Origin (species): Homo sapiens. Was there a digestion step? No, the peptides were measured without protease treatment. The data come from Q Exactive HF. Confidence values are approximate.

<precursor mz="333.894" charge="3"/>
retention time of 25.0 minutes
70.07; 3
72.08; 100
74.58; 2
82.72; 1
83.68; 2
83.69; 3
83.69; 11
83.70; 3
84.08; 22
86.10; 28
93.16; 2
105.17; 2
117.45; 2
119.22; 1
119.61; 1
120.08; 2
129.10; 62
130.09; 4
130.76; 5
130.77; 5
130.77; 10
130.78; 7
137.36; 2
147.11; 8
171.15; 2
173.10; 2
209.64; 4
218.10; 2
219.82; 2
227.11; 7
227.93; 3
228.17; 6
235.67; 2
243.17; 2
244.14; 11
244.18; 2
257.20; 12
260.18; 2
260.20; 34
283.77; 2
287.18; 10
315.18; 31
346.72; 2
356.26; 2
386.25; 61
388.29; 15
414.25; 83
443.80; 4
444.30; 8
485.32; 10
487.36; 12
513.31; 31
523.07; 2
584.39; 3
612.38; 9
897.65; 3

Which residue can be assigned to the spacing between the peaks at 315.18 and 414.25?
The two peaks differ by 99.07; this matches valine (V), residue mass 99.07.

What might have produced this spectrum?
SRAVVVKKI
How sure: 0.99

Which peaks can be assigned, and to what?
72.08 → Imm-V
84.08 → Imm-K-NH3
86.10 → Imm-L/I
227.11 → b2-NH3
228.17 → internal VK
235.67 → y4-NH3²⁺
243.17 → y2-NH3
244.14 → b2
244.18 → y4²⁺
257.20 → internal KK
260.20 → y2
287.18 → a3
315.18 → b3
356.26 → internal VKK
386.25 → a4
388.29 → y3
414.25 → b4
485.32 → a5
487.36 → y4
513.31 → b5
584.39 → a6
612.38 → b6

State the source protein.
Keratin, type II cytoskeletal 8 (KRT8, P05787), residues 458 to 466.